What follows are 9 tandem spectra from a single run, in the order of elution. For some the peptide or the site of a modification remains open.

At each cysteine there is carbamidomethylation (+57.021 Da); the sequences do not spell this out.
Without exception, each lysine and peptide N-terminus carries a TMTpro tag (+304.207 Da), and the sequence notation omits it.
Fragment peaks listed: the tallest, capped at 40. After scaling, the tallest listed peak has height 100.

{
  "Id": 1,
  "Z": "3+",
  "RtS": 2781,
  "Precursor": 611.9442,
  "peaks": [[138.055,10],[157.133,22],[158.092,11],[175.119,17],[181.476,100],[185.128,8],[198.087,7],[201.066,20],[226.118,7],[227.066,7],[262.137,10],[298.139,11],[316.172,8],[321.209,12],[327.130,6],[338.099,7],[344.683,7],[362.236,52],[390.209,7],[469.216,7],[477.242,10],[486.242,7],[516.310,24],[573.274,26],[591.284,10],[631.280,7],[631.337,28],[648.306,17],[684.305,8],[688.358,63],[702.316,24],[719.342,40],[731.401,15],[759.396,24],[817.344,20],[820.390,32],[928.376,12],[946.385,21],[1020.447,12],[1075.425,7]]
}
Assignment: not identified

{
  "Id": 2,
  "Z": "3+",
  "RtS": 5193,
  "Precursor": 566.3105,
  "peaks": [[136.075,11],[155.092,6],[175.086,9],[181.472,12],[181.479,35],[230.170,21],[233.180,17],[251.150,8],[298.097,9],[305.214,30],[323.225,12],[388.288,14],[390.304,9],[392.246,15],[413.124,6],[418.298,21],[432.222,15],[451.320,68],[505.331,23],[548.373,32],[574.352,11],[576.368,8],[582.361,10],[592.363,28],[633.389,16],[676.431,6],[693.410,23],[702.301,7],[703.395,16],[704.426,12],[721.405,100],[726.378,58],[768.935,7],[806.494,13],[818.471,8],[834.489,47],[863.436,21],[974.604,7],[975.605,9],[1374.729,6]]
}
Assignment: SLSELHCDK
ID confidence: confident
Formula: C60[13C]14H123N15[15N]4O23S
Precursor error: -0.8 ppm
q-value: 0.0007
Residues the ladder does not order: C7-D8
Explained peaks:
ion	m/z
int(LH)	251.150
int(HC)	298.097
tag ion	305.214
b1	392.246
int(HCD)	413.124
y4(2+)	432.222
y1	451.320
b2	505.331
b3-H2O	574.352
b3	592.363
a4	693.410
b4-H2O	703.395
b4	721.405
y3	726.378
a5	806.494
b5	834.489
y4	863.436

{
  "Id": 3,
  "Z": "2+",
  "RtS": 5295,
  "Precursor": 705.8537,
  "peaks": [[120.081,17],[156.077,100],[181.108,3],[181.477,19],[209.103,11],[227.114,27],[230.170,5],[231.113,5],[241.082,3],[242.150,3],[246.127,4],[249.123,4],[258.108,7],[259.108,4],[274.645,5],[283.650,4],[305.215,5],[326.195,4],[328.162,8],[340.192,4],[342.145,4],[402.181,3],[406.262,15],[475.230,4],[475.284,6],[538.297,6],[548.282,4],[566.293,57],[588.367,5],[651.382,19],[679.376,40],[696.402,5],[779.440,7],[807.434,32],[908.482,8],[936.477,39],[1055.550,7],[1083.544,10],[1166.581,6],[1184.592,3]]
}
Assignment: TCIQEFTAH
ID confidence: confident
Formula: C55[13C]7H96N14[15N]2O19S
Precursor error: -0.4 ppm
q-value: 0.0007
Residues the ladder does not order: none
Explained peaks:
ion	m/z
F immonium	120.081
y1	156.077
y2-H2O	209.103
y2	227.114
int(FT-H2O)	231.113
int(IQ)	242.150
int(FT)	249.123
int(QE)	258.108
tag ion	305.215
y3	328.162
int(CIQ)	402.181
b1	406.262
y4	475.230
a2	538.297
b2-H2O	548.282
b2	566.293
a3	651.382
b3	679.376
a4	779.440
b4	807.434
a5	908.482
b5	936.477
a6	1055.550
b6	1083.544
b7-H2O	1166.581
b7	1184.592

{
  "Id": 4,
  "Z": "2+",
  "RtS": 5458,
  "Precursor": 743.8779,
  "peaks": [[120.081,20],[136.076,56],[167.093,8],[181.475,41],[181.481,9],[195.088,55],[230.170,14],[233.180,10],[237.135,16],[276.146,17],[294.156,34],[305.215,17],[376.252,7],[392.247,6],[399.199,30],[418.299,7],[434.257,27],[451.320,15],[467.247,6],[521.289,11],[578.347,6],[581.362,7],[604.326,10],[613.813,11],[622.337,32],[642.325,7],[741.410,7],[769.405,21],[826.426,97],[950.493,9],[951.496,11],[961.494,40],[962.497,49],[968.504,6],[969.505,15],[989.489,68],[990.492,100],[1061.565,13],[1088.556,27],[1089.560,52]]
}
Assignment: ESTFGYVHGVS
ID confidence: confident
Formula: C61[13C]7H100N14[15N]2O21
Precursor error: -0.8 ppm
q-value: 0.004
Residues the ladder does not order: H8-S11
Explained peaks:
ion	m/z
F immonium	120.081
Y immonium	136.076
int(HG-CO)	167.093
int(HG)	195.088
int(VH)	237.135
int(VHG)	294.156
tag ion	305.215
y4	399.199
b1	434.257
b2	521.289
b3-H2O	604.326
b3	622.337
a4	741.410
b4	769.405
b5	826.426
a6	961.494
b6	989.489
b7	1088.556

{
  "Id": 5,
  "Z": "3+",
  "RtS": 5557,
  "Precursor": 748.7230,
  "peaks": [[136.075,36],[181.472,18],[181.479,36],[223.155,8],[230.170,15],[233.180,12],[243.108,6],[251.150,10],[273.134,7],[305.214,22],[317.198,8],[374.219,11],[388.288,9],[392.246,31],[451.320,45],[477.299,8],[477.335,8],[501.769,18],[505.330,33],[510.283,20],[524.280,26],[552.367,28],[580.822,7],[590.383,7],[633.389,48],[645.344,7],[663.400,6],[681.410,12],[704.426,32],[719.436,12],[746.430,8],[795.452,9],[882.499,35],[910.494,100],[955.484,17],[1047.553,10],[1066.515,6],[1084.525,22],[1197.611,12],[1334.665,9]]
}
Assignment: SIQNYHLECNETK
ID confidence: confident
Formula: C84[13C]14H156N22[15N]4O31S
Precursor error: -1.3 ppm
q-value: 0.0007
Residues the ladder does not order: N4-Y5
Explained peaks:
ion	m/z
Y immonium	136.075
int(HL-CO)	223.155
int(QN)	243.108
int(HL)	251.150
tag ion	305.214
b1	392.246
y1	451.320
a2	477.335
b2	505.330
b6(2+)	524.280
y2	552.367
b7(2+)	580.822
b3	633.389
b8(2+)	645.344
y3-H2O	663.400
y3	681.410
y4	795.452
a5	882.499
b5	910.494
y5	955.484
b6	1047.553
y6-H2O	1066.515
y6	1084.525
y7	1197.611
y8	1334.665

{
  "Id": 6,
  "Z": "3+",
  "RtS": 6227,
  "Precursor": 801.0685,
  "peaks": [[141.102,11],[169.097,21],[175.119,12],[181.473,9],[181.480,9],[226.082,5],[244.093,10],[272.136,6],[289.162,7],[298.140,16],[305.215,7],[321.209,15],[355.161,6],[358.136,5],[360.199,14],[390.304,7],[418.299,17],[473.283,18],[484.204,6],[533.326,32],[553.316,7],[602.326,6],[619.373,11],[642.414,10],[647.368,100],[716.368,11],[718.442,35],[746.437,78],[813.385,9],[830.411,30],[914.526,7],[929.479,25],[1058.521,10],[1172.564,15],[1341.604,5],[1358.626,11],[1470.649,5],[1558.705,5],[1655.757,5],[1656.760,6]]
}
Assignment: IN[Deamidated]NVPAEGENEVNNELANR
ID confidence: probable
Formula: C93[13C]7H162N28[15N]2O38
Precursor error: -0.2 ppm
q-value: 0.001
Residues the ladder does not order: G8-E9
Explained peaks:
ion	m/z
int(PA-CO)	141.102
int(PA)	169.097
y1	175.119
int(EN-H2O)	226.082
int(EN)	244.093
y2-NH3	272.136
y2	289.162
int(PAE)	298.140
tag ion	305.215
int(PAEG)	355.161
int(NNE)	358.136
y3	360.199
a1	390.304
b1	418.299
y4	473.283
int(PAEGE)	484.204
b2	533.326
y5	602.326
a3	619.373
b3	647.368
y6	716.368
a4	718.442
b4	746.437
y7-NH3	813.385
y7	830.411
b6	914.526
y8	929.479
y9	1058.521
y10	1172.564
y12-NH3	1341.604
y12	1358.626
y13-NH3	1470.649
y14	1558.705
y15	1655.757
y15 13C	1656.760

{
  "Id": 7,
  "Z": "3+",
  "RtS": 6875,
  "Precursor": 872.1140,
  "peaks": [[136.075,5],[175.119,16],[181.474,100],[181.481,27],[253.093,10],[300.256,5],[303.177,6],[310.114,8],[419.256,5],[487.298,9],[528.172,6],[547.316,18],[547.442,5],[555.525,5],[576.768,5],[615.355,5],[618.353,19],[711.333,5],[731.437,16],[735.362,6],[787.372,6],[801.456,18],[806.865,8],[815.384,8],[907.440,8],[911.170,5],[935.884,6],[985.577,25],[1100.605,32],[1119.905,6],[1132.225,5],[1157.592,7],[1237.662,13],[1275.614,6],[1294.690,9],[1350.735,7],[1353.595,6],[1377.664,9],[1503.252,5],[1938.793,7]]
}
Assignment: NQALNT[Dehydrated]DNYGHDLASVQALQR
ID confidence: possible
Other candidates: NQALNTD[Dehydrated]NYGHDLASVQALQR, unlikely
Same sequence; the site is what is uncertain.
Explained peaks, taking the likeliest candidate:
ion	m/z
Y immonium	136.075
y1	175.119
int(HD)	253.093
y2	303.177
int(GHD)	310.114
b1	419.256
y4	487.298
b2	547.316
y5	615.355
b3	618.353
b4	731.437
y7	801.456
b12-NH3(2+)	806.865
b12(2+)	815.384
b14(2+)	907.440
y9	985.577
y10	1100.605
b8	1157.592
y11	1237.662
y12	1294.690
b10	1377.664

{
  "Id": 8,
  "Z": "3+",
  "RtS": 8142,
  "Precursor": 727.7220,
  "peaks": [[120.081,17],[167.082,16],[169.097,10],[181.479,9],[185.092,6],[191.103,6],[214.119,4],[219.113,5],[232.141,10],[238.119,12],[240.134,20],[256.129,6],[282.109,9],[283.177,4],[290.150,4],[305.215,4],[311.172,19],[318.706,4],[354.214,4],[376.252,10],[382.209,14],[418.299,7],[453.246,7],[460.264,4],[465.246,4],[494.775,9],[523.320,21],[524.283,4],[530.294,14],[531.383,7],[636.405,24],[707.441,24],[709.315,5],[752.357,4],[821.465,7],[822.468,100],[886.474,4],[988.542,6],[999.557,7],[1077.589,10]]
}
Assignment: AFLADPSAFAAAAPAAAATTA
ID confidence: probable
Formula: C93[13C]7H154N22[15N]2O30
Precursor error: +0.2 ppm
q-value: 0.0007
Taxon: Mus musculus
Residues the ladder does not order: P6-A8, F9-T19, T20-A21
Explained peaks:
ion	m/z
F immonium	120.081
int(PS-H2O)	167.082
int(AP)	169.097
int(PS)	185.092
y2	191.103
int(AAA)	214.119
int(AF)	219.113
int(PSA-H2O)	238.119
int(AAP)	240.134
int(PSA)	256.129
int(AFA)	290.150
tag ion	305.215
int(AAAP)	311.172
b1	376.252
int(PAAAA)	382.209
b2	523.320
b3	636.405
b4	707.441
b5	822.468
b7-H2O	988.542
b8	1077.589

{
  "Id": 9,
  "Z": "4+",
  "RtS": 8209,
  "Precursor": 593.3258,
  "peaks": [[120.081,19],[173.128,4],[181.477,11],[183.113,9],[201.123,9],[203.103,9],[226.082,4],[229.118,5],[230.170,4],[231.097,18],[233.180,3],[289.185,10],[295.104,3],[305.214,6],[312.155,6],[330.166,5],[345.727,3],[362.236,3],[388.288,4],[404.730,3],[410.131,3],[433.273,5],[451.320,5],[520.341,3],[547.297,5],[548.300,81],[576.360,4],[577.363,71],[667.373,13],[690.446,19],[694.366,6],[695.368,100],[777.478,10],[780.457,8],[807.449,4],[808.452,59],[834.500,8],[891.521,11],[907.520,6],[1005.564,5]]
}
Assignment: GADFLVTEVENGGSLGS[Dehydrated]K
ID confidence: probable
Formula: C92[13C]14H170N22[15N]4O34
Precursor error: +0.7 ppm
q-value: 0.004
Residues the ladder does not order: T7-E10
Explained peaks:
ion	m/z
F immonium	120.081
int(VT-CO)	173.128
int(VT-H2O)	183.113
int(VT)	201.123
int(TE-CO)	203.103
int(EV)	229.118
int(TE)	231.097
y3(2+)	289.185
tag ion	305.214
int(VTE-H2O)	312.155
int(VTE)	330.166
y4(2+)	345.727
b1	362.236
b2	433.273
y1	451.320
y2	520.341
b3	548.300
y3	577.363
a4	667.373
y4	690.446
b4	695.368
y5	777.478
a5	780.457
b5	808.452
y6	834.500
y7	891.521
b6	907.520
y8	1005.564

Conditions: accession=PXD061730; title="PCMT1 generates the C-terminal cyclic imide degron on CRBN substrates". Organisms in this study: Homo sapiens and Mus musculus. Urea lysis, reduction and alkylation, methanol-chloroform precipitation, Lys-C/trypsin digestion, TMTpro 16-plex labelling, high-pH reverse-phase fractionation into 20 pooled fractions, LC-MS/MS on an Orbitrap Eclipse. Sample conditions: run type: fraction series; material: hippocampus; tmt channels: wild type and Crbn knockout mice (4 each); fraction: 4. Digest: trypsin. Spectra were recorded on Orbitrap Eclipse using HCD fragmentation.